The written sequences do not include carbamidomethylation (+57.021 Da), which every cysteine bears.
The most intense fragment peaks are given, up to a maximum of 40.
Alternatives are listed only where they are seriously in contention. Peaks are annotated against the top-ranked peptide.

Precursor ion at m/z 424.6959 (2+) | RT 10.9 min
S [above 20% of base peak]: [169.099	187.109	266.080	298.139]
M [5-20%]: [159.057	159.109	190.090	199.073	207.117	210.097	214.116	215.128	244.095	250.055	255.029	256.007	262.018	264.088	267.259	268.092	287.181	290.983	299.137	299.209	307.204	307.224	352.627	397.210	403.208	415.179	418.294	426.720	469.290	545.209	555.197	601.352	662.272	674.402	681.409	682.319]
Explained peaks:
mz,ion
169.099,b2-H2O
187.109,b2
266.080,y2
298.139,internal-PAE
397.210,internal-VPAE
545.209,y5-H2O
662.272,y6
Best match: SVVPAECS [medium, 80%]

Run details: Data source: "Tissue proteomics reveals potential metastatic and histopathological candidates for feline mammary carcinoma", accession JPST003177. Experimental condition: organism: Felis catus; health: feline mammary carcinoma. Digestion enzyme: trypsin.